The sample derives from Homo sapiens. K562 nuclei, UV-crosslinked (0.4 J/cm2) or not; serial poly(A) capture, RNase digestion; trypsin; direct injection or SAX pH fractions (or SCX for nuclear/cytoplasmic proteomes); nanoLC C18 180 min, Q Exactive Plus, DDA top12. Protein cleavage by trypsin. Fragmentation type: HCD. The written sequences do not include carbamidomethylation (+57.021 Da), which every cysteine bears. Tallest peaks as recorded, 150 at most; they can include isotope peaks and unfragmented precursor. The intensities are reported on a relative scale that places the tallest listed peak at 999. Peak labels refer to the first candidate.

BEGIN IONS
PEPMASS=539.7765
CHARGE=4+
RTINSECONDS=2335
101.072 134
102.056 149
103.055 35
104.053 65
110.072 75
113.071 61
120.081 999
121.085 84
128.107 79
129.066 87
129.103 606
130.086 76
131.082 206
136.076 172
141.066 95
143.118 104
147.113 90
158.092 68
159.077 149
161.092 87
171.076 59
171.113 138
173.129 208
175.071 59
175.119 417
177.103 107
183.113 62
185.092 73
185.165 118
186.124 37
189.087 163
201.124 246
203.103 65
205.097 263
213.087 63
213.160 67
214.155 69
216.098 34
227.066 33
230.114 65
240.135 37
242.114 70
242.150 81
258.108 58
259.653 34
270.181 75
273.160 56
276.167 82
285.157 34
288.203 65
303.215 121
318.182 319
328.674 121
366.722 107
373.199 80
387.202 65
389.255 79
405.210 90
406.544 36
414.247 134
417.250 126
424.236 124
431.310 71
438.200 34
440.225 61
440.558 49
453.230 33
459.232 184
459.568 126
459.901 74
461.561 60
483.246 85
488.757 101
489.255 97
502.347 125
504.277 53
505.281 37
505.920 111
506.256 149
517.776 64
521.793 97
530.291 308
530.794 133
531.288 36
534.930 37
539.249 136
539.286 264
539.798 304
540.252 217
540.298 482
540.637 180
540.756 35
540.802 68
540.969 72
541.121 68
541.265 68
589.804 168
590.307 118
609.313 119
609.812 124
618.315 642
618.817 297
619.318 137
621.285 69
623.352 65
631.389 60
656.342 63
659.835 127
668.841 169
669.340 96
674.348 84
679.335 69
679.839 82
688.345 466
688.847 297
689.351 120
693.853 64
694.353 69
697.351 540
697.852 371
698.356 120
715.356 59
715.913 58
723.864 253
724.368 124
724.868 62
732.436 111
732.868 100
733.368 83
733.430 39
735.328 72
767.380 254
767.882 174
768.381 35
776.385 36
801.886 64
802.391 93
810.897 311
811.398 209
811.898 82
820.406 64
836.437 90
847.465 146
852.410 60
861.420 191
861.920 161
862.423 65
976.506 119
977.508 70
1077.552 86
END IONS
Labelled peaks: 175.119 is y1+, 303.215 is y2+, 431.310 is y3+, 502.347 is y4+, 631.389 is y5+, 732.436 is y6+, 366.722 is y6++, 847.465 is y7+, 424.236 is y7++, 976.506 is y8+, 488.757 is y8++, 1077.552 is y9+, 589.804 is y10++, 618.315 is y11++, 668.841 is y12++, 697.351 is y13++, 732.868 is y14++, 776.385 is y15++, 205.097 is b2+, 318.182 is b3+, 417.250 is b4+, 158.092 is y1-NH3+, 609.313 is y11-H2O++, 659.835 is y12-H2O++, 688.345 is y13-H2O++, 723.864 is y14-H2O++, 767.380 is y15-H2O++, 810.897 is y16-H2O++, 861.420 is y17-H2O++, 674.348 is b7-H2O+, 177.103 is a2+, 389.255 is a4+, 101.072 is int. AG-CO, 129.066 is int. AG, 131.082 is int. SA-CO, 141.066 is int. SA-H2O, 143.118 is int. GI-CO, 159.077 is int. SA, 161.092 is int. TS-CO, 171.076 is int. TS-H2O, 171.113 is int. GI, 173.129 is int. VT-CO, 175.071 is int. SS, 183.113 is int. VT-H2O, 185.092 is int. TT-H2O, 185.165 is int. IV-CO, 189.087 is int. TS, 201.124 is int. VT, 203.103 is int. TT, 213.160 is int. IV, 216.098 is int. SAG, 230.114 is int. AGT, 270.181 is int. GIV, 102.056 is immonium E, 120.081 is immonium F, 121.085 is immonium F isotope, 489.255 is y8++ isotope, 590.307 is y10++ isotope, 609.812 is y11-H2O++ isotope, 618.817 is y11++ isotope, 619.318 is y11++ 2nd isotope, 669.340 is y12++ isotope, 688.847 is y13-H2O++ isotope, 689.351 is y13-H2O++ 2nd isotope, 697.852 is y13++ isotope, 698.356 is y13++ 2nd isotope, 724.368 is y14-H2O++ isotope, 724.868 is y14-H2O++ 2nd isotope, 733.368 is y14++ isotope, 767.882 is y15-H2O++ isotope, 768.381 is y15-H2O++ 2nd isotope, 811.398 is y16-H2O++ isotope, 811.898 is y16-H2O++ 2nd isotope, 861.920 is y17-H2O++ isotope, 862.423 is y17-H2O++ 2nd isotope, 977.508 is y8+ isotope
Candidates:
- FGIVTSSAGTGTTEDTEAKKR [secure]
Modified residues: none
Precursor error: +0.6 ppm
Explained intensity: 63%
Protein: SAP domain-containing ribonucleoprotein (SARNP, P82979)
Order not fixed by the main ion series: F1-G2, T5-S6